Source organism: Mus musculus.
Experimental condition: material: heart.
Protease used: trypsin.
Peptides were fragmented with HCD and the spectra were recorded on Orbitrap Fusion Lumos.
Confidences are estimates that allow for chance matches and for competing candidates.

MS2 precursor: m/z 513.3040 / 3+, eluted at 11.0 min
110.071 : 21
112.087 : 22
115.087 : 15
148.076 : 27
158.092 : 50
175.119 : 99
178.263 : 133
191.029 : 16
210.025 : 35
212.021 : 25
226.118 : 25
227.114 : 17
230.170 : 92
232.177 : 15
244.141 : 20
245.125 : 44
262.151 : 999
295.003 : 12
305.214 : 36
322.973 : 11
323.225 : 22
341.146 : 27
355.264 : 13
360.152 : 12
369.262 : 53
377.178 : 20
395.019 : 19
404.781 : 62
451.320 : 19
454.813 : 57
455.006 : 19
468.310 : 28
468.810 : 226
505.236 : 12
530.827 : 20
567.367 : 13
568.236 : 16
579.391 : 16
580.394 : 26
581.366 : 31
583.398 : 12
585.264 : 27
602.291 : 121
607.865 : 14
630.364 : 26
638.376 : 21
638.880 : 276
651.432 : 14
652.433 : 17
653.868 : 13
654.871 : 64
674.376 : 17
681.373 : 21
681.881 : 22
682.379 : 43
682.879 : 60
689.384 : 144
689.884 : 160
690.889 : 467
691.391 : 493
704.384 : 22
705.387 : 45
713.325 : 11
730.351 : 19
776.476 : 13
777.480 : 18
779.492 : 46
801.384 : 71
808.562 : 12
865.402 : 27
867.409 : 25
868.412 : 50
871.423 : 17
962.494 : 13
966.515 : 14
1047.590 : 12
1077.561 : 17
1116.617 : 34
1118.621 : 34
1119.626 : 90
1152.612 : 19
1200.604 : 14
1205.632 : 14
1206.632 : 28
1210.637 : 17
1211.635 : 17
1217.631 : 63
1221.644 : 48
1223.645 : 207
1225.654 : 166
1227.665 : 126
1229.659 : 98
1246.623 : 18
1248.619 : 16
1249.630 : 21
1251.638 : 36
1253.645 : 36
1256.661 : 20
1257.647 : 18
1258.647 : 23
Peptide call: (tmtpro)-K(tmtpro)AQPQDSR (0.99)
Protein's organism: Mus musculus
Measured neutral mass: 1536.890 Da
Residues the ladder does not order: none
Ion assignments: {"imm R-NH3": 112.09, "y(1)-NH3": 158.09, "y(1)": 175.12, "y(2)-H2O": 244.14, "y(2)-NH3": 245.13, "y(2)": 262.15, "intact tag": 305.21, "int PQD": 341.15, "y(3)-NH3": 360.15, "b(1) 2+": 369.26, "y(3)": 377.18, "b(2) 2+": 404.78, "b(3) 2+": 468.81, "y(4)": 505.24, "b(5) 2+": 581.37, "y(5)-NH3": 585.26, "y(5)": 602.29, "b(6)-NH3 2+": 630.36, "b(6) 2+": 638.88, "y(6)-NH3": 713.33, "y(6)": 730.35, "y(7)": 801.38, "b(2)": 808.56}